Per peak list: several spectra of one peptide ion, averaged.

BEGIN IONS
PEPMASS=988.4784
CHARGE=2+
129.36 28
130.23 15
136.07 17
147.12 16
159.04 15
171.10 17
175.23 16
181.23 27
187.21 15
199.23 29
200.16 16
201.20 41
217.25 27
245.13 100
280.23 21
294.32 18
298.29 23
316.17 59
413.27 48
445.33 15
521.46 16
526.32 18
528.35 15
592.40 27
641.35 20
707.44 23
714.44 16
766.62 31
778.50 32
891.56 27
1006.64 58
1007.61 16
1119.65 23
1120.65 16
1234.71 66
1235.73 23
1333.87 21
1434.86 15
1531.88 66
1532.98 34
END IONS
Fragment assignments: 147.12 y_1 +K; 294.32 y_2 +F; 521.46 y_4 +QV; 592.40 y_5 +A; 707.44 y_6 +D; 778.50 y_7 +A; 891.56 y_8 +L; 1006.64 y_9 +D; 1119.65 y_10 +I; 1234.71 y_11 +D; 1333.87 y_12 +V; 1434.86 y_13 +T; 1531.88 y_14 +P; 766.62 y_14 2+; 245.13 b_2 +DE; 316.17 b_3 +A; 445.33 b_4 +E; 298.29 b_3-H2O; 217.25 a_2; 714.44 a_7; 1007.61 y_9 iso1; 1120.65 y_10 iso1; 1235.73 y_11 iso1; 1532.98 y_14 iso1
Hits:
* DEAEPTVDIDLADAQVFK - 0.99
Molecular formula: C86H134N20O33 | Cleavages seen: 15 of 17 | Order not shown by the fragments: D1-E2, Q15-V16

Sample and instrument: Origin (species): Zea mays. Fragmented using HCD. Expect fragment mass errors of up to 0.5 m/z.